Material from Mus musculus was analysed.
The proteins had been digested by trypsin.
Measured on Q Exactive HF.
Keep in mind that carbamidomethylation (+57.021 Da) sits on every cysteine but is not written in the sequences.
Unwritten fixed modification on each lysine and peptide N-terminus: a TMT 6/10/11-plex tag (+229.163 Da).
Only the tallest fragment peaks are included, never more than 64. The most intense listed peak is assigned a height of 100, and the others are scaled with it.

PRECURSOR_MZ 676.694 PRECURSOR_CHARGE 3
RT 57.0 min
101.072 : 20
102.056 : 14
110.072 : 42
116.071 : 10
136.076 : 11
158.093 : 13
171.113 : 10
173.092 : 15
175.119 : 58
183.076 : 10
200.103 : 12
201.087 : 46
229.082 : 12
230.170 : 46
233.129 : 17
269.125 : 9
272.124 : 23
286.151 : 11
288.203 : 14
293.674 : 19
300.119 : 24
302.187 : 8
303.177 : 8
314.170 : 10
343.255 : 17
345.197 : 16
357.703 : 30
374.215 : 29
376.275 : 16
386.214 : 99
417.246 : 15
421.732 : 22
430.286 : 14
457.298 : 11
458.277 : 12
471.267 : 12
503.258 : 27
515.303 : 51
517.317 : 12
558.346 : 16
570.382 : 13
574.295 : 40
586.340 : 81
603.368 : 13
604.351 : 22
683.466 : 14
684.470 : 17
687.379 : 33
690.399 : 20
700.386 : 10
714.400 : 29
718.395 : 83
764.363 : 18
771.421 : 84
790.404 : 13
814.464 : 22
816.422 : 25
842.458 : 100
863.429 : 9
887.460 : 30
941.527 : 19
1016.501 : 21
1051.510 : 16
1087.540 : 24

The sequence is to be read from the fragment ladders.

The 3+ precursor ion, m/z 676.694, has neutral mass 2027.060 Da.

y series, reading in from the C-terminus, initial value water plus a proton (19.018):
y1 175.119: +156.101 = R
y2 303.177: +128.058 = Q
y3 374.215: +71.038 = A
y4 503.258: +129.043 = E
y5 574.295: +71.037 = A
y6 687.379: +113.084 = L/I
y7 816.422: +129.043 = E
y8 887.460: +71.038 = A
y9 1016.501: +129.041 = E
y10 1087.540: +71.039 = A
Delta (MH+ - last y): 940.53 = residues not identified by this step

b series, reading in from the N-terminus, initial value a proton (1.007):
b1 345.197: +344.190 = D with the terminal +229.16
b2 458.277: +113.080 = L/I
b3 515.303: +57.026 = G
b4 586.340: +71.037 = A
b5 714.400: +128.060 = Q
b6 771.421: +57.021 = G
b7 842.458: +71.037 = A
b8 941.527: +99.069 = V

The match is the peptide DLGAQGAVAEAELAEAQR. Its calculated mass is 2027.049 Da. These steps cannot tell L from I.

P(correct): 0.99
What each peak is:
m/z 175.119: y1 +R
m/z 303.177: y2 +Q
m/z 374.215: y3 +A
m/z 503.258: y4 +E
m/z 574.295: y5 +A
m/z 687.379: y6 +L
m/z 816.422: y7 +E
m/z 887.460: y8 +A
m/z 1016.501: y9 +E
m/z 1087.540: y10 +A
m/z 345.197: b1 +D
m/z 458.277: b2 +L
m/z 515.303: b3 +G
m/z 586.340: b4 +A
m/z 714.400: b5 +Q
m/z 771.421: b6 +G
m/z 842.458: b7 +A
m/z 941.527: b8 +V
m/z 158.093: y1-NH3
m/z 286.151: y2-NH3
m/z 430.286: a2
m/z 558.346: a4
m/z 814.464: a7
m/z 171.113: int. LG
m/z 173.092: int. AE-CO
m/z 183.076: int. AE-H2O
m/z 200.103: int. AQ
m/z 201.087: int. AE
m/z 272.124: int. AEA
m/z 314.170: int. AEL
m/z 101.072: imm(Q)
m/z 102.056: imm(E)
m/z 230.170: whole tag